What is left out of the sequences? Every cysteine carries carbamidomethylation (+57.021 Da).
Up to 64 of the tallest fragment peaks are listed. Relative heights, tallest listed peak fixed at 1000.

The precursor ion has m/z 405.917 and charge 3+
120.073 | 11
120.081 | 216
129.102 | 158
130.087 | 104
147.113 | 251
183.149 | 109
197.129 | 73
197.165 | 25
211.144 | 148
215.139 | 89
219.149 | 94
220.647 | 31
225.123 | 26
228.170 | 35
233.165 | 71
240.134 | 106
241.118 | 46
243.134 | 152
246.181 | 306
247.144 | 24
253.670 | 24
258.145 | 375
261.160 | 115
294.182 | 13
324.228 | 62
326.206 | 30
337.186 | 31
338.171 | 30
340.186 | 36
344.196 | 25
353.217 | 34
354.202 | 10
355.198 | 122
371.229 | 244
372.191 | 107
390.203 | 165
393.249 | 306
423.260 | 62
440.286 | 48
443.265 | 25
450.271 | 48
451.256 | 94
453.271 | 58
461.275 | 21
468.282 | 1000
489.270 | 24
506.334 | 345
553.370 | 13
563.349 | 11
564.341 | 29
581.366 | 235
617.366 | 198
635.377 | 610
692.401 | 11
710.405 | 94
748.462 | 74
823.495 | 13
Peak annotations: 120.081 is imm F, 129.102 is y1-H2O, 130.087 is y1-NH3, 147.113 is y1, 183.149 is internal PL-CO, 197.129 is y3++, 211.144 is internal PL, 215.139 is internal IE-CO, 219.149 is internal FV-CO, 225.123 is internal IE-H2O, 228.170 is y2-H2O, 233.165 is internal LF-CO, 240.134 is b2-H2O, 241.118 is b2-NH3, 243.134 is internal IE, 246.181 is y2, 247.144 is internal FV, 253.670 is y4++, 258.145 is b2, 261.160 is internal LF, 324.228 is internal PLI, 337.186 is b3-H2O, 338.171 is b3-NH3, 340.186 is internal EPL, 355.198 is b3, 372.191 is internal ELF-H2O, 390.203 is internal ELF, 393.249 is y3, 440.286 is a4, 450.271 is b4-H2O, 451.256 is b4-NH3, 453.271 is internal EPLI, 468.282 is b4, 489.270 is internal ELFV, 506.334 is y4, 553.370 is a5, 564.341 is b5-NH3, 581.366 is b5, 617.366 is y5-H2O, 635.377 is y5, 692.401 is b6-H2O, 710.405 is b6, 748.462 is y6, 823.495 is b7
Suggested sequence: KEPLIELFVK
Estimated confidence: near certain, 99%
Runners-up: n/a
Chemical formula: C59H98N12O15
Calculated mass: 1214.7275 Da
Bond coverage: 8 of 9
Species: Homo sapiens
Precursor neutral mass: 1214.729 Da

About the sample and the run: The sample was prepared from Homo sapiens. The fragmentation method was HCD.